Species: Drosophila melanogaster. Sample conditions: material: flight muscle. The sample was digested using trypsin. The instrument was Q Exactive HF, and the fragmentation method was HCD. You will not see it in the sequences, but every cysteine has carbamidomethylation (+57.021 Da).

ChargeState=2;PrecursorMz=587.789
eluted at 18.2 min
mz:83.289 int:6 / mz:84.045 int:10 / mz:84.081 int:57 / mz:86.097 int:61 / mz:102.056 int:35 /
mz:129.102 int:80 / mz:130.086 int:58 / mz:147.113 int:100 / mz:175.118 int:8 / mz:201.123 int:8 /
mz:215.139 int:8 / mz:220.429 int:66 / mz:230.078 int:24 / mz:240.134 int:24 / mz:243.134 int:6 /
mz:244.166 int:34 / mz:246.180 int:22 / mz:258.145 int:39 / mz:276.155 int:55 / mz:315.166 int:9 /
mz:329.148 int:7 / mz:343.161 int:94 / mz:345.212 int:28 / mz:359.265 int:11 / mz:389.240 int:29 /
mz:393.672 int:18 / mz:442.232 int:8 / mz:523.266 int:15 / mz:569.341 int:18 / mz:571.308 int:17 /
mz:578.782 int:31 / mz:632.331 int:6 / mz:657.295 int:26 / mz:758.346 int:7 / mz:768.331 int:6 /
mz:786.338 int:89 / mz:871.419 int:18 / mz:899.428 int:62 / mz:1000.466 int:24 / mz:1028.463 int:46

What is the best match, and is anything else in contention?
ERQENELEK
Chance of being right: 99%
Could also be: none

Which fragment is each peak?
84.045	imm E-H2O
84.081	imm K-NH3
86.097	imm L/I
102.056	a(1)
129.102	y(1)-H2O
130.086	y(1)-NH3
147.113	y(1)
215.139	int EL-CO
243.134	int EL
258.145	y(2)-H2O
276.155	y(2)
329.148	b(5)^2
389.240	y(3)
393.672	b(6)^2
523.266	y(8)^2
578.782	precursor-H2O^2
632.331	y(5)
657.295	b(5)
758.346	a(6)
768.331	b(6)-H2O
786.338	b(6)
871.419	y(7)-H2O
899.428	b(7)
1000.466	a(8)
1028.463	b(8)